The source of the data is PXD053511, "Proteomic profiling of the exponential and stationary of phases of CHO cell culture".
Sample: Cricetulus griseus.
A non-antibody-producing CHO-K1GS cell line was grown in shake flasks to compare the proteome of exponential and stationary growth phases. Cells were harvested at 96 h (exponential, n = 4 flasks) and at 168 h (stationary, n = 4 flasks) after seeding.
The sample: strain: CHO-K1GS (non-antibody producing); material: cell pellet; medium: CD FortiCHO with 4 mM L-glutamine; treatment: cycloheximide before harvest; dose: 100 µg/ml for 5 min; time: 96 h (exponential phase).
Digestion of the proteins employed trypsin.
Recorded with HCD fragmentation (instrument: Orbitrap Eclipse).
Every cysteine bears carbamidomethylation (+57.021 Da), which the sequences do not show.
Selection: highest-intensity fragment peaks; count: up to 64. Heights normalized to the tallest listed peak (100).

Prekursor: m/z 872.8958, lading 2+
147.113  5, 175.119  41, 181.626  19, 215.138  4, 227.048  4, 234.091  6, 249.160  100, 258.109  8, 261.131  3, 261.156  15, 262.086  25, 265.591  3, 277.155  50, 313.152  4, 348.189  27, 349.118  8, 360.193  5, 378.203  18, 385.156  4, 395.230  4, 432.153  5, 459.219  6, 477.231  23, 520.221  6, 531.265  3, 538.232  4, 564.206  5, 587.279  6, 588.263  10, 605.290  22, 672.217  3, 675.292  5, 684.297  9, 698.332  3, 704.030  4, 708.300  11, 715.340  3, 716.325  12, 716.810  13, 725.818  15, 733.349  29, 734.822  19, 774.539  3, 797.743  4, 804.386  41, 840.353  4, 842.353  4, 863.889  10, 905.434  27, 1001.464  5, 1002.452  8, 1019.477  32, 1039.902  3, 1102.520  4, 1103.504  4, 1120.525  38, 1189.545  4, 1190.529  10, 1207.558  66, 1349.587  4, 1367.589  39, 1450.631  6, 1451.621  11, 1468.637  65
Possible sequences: {"YITCSTNTAQQESNK": 0.99}
Calculated mass: 1743.7734 Da | Mass error: +2.1 ppm | Cleavages seen: 13 of 14 | Neutral mass: 1743.777 Da | Stretches of unproven order: Y1-I2
Peak labels:
147.113  5 (y1), 175.119  41 (?), 181.626  19 (?), 215.138  4 (int IT), 227.048  4 (?), 234.091  6 (int TC-CO), 249.160  100 (a2), 258.109  8 (int QE), 261.131  3 (?), 261.156  15 (y2), 262.086  25 (int TC), 265.591  3 (?), 277.155  50 (b2), 313.152  4 (?), 348.189  27 (y3), 349.118  8 (int TCS), 360.193  5 (b3-H2O), 378.203  18 (b3), 385.156  4 (?), 395.230  4 (?), 432.153  5 (?), 459.219  6 (y4-H2O), 477.231  23 (y4), 520.221  6 (b4-H2O), 531.265  3 (?), 538.232  4 (b4), 564.206  5 (?), 587.279  6 (y5-H2O), 588.263  10 (y5-NH3), 605.290  22 (y5), 672.217  3 (?), 675.292  5 (y12-H2O^2), 684.297  9 (y12^2), 698.332  3 (?), 704.030  4 (?), 708.300  11 (b6-H2O), 715.340  3 (y6-H2O), 716.325  12 (y6-NH3), 716.810  13 (?), 725.818  15 (y13-H2O^2), 733.349  29 (y6), 734.822  19 (y13^2), 774.539  3 (?), 797.743  4 (?), 804.386  41 (y7), 840.353  4 (b7), 842.353  4 (?), 863.889  10 (precursor-H2O^2), 905.434  27 (y8), 1001.464  5 (y9-H2O), 1002.452  8 (y9-NH3), 1019.477  32 (y9), 1039.902  3 (?), 1102.520  4 (y10-H2O), 1103.504  4 (y10-NH3), 1120.525  38 (y10), 1189.545  4 (y11-H2O), 1190.529  10 (y11-NH3), 1207.558  66 (y11), 1349.587  4 (y12-H2O), 1367.589  39 (y12), 1450.631  6 (y13-H2O), 1451.621  11 (y13-NH3), 1468.637  65 (y13)